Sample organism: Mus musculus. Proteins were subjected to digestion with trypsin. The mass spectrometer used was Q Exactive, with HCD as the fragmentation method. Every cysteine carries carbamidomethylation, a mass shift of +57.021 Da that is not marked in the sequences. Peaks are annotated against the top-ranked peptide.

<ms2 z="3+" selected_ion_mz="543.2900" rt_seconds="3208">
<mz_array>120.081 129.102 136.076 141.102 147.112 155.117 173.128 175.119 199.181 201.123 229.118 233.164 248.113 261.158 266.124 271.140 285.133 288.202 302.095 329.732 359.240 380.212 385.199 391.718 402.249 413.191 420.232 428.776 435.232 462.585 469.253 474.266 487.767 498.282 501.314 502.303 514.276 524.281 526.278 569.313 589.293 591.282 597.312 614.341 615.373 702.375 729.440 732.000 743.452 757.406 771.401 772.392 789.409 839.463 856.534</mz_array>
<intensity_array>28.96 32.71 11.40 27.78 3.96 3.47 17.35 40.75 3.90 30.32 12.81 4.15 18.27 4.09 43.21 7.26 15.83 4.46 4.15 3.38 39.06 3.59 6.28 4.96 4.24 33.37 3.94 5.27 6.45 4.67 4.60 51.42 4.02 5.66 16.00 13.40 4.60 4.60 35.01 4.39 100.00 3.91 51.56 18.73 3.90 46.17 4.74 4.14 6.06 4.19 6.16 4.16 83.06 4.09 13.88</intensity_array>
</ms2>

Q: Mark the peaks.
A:
mz,ion
175.119,y1 +R
288.202,y2 +L
359.240,y3 +A
474.266,y4 +D
589.293,y5 +D
702.375,y6 +L
789.409,y7 +S
524.281,y13+++
266.124,b3 +GAH
413.191,b4 +F
526.278,b5 +L
597.312,b6 +A
420.232,b7++ +K[GG]
771.401,y7-H2O
772.392,y7-NH3
248.113,b3-H2O
385.199,a4
498.282,a5
173.128,internal SL-CO
201.123,internal SL
229.118,internal LD
233.164,internal FL-CO
261.158,internal FL
285.133,internal HF
469.253,internal AHFL
120.081,F immonium

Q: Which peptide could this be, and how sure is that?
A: GAHFLAK[GG]SLDDALR
Match probability: 99%
Next best: none